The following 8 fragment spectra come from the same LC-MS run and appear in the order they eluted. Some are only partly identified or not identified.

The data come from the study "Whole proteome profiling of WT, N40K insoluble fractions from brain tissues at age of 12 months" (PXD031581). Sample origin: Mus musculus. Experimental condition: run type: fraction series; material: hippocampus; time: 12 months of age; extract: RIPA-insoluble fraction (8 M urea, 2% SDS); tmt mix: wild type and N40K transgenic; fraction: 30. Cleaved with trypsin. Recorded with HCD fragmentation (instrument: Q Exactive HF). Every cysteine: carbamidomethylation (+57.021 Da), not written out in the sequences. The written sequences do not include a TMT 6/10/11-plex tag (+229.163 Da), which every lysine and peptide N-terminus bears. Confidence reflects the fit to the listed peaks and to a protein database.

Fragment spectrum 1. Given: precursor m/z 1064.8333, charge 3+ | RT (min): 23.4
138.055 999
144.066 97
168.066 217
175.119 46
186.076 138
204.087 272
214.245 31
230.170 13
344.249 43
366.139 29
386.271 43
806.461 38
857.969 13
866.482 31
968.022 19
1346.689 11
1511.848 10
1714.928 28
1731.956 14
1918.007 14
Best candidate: unidentified

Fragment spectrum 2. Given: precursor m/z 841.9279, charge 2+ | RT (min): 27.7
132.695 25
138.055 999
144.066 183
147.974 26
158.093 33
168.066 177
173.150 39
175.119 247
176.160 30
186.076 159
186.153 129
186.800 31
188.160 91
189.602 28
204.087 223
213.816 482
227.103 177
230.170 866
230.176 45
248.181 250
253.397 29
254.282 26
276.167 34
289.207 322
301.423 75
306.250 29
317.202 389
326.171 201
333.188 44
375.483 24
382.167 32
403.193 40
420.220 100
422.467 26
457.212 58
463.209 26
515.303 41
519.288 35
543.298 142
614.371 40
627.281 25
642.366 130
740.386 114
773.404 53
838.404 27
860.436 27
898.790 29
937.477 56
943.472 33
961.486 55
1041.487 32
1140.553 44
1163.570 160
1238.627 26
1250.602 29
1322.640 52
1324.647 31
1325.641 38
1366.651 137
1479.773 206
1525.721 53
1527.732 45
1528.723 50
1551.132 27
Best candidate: SPEVMSTVSGTR + O-linked sugar of composition HexNAc1 (+203.079 Da) (site open) (confidence 90%)
Fragment assignments:
175.12,y(1)
276.17,y(2)
333.19,y(3)
420.22,y(4)
519.29,y(5)
838.40,y(8)
937.48,y(9)
1163.57,y(11)
317.20,b(1)
543.30,b(3)
642.37,b(4)
773.40,b(5)
860.44,b(6)
961.49,b(7)
158.09,y(1)-NH3
403.19,y(4)-NH3
943.47,b(7)-H2O
289.21,a(1)
515.30,a(3)
614.37,a(4)
138.06,HexNAc fragment
144.07,HexNAc fragment
168.07,HexNAc-2H2O
186.08,HexNAc-H2O
204.09,HexNAc
740.39,Y0^2
1479.77,Y0
227.10,int. PE
326.17,int. PEV
457.21,int. PEVM
230.17,tag ion

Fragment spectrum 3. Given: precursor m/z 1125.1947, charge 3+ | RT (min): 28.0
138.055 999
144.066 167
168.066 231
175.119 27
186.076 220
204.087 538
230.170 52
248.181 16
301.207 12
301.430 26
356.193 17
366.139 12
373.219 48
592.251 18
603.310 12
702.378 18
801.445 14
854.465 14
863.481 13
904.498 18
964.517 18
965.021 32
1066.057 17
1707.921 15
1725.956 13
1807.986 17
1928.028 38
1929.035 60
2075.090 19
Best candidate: ANGTTHLVVTEPTR plus an N-glycan near 1648 Da; its composition is open, taking the precursor as the M+1 isotope peak (confidence 90%)
Fragment assignments:
175.12,y(1)
373.22,y(3)
603.31,y(5)
702.38,y(6)
801.45,y(7)
301.21,b(1)
356.19,y(3)-NH3
138.06,HexNAc fragment
144.07,HexNAc fragment
168.07,HexNAc-2H2O
186.08,HexNAc-H2O
204.09,HexNAc
366.14,HexHexNAc
964.52,Y1^2
1066.06,Y2^2
1928.03,Y1
230.17,tag ion
965.02,Y1^2 iso1
1929.04,Y1 iso1

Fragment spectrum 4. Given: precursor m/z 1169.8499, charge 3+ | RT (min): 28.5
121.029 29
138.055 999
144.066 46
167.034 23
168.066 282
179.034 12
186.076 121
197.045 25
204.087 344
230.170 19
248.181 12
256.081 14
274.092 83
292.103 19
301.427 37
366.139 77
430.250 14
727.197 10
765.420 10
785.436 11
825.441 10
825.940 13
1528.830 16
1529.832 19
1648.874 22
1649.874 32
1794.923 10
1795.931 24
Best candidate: EALNQAVN[Glycan:HexNAc4Hex5Fuc1NeuAc1]TTR as its M+2 isotope (confidence 90%)
Fragment assignments:
430.25,b(2)
785.44,b(5)
138.06,HexNAc fragment
144.07,HexNAc fragment
168.07,HexNAc-2H2O
186.08,HexNAc-H2O
204.09,HexNAc
274.09,NeuAc-H2O
292.10,NeuAc
366.14,HexHexNAc
1648.87,Y1
1794.92,Y1+Fuc
230.17,tag ion
1649.87,Y1 iso1
1795.93,Y1+Fuc iso1

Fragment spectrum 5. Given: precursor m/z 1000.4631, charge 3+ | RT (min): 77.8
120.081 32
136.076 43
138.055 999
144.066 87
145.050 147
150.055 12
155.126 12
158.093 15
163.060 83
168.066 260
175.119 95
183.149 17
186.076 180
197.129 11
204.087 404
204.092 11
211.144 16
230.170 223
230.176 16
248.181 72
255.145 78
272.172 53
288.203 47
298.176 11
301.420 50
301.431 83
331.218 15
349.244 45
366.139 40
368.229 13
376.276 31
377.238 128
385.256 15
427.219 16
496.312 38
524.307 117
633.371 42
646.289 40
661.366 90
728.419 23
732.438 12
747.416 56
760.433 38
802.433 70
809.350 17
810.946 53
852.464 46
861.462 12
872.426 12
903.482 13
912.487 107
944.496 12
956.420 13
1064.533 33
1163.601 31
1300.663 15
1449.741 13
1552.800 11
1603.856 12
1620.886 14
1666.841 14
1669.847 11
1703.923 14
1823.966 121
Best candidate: FFHVN[Glycan:HexNAc2Hex6]GSAFLPR (confidence 90%)
Fragment assignments:
175.12,y(1)
272.17,y(2)
385.26,y(3)
747.42,y(7)
861.46,y(8)
377.24,b(1)
524.31,b(2)
661.37,b(3)
760.43,b(4)
158.09,y(1)-NH3
255.15,y(2)-NH3
368.23,y(3)-NH3
349.24,a(1)
496.31,a(2)
633.37,a(3)
732.44,a(4)
138.06,HexNAc fragment
144.07,HexNAc fragment
168.07,HexNAc-2H2O
186.08,HexNAc-H2O
204.09,HexNAc
366.14,HexHexNAc
810.95,Y0^2
912.49,Y1^2
1620.89,Y0
1823.97,Y1
183.15,int. LP-CO
211.14,int. LP
120.08,Imm-F
230.17,tag ion

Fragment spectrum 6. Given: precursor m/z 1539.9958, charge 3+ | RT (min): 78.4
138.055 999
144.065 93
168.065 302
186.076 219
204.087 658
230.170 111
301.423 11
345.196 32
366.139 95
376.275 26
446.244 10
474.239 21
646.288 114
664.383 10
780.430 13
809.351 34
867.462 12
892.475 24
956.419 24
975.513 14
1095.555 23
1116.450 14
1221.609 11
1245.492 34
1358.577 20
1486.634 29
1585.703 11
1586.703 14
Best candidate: unknown

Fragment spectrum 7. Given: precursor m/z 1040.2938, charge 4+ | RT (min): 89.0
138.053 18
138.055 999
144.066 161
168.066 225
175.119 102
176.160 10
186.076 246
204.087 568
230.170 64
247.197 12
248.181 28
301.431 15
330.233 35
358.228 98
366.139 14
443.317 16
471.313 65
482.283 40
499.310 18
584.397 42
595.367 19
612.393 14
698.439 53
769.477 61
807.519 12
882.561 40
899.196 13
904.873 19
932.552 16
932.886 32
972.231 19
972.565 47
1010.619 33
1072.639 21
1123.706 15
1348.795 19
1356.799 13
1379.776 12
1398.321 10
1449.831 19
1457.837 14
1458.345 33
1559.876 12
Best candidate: unassigned

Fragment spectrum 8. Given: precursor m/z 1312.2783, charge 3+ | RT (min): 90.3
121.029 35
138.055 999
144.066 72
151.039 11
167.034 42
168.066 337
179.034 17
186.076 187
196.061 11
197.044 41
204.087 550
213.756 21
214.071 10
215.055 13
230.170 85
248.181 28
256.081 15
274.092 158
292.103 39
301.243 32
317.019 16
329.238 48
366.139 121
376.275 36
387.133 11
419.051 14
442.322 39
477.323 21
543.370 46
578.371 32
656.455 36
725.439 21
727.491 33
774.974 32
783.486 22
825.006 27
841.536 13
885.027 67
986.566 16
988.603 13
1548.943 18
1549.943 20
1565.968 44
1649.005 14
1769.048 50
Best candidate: VLTLAN[Glycan:HexNAc4Hex6NeuAc2]FTTK as its M+2 isotope (confidence 90%)
Fragment assignments:
376.28,y(1)
477.32,y(2)
578.37,y(3)
725.44,y(4)
329.24,b(1)
442.32,b(2)
543.37,b(3)
656.46,b(4)
727.49,b(5)
841.54,b(6)
988.60,b(7)
301.24,a(1)
138.06,HexNAc fragment
144.07,HexNAc fragment
168.07,HexNAc-2H2O
186.08,HexNAc-H2O
204.09,HexNAc
274.09,NeuAc-H2O
292.10,NeuAc
366.14,HexHexNAc
783.49,Y0^2
885.03,Y1^2
986.57,Y2^2
1565.97,Y0
1769.05,Y1
230.17,tag ion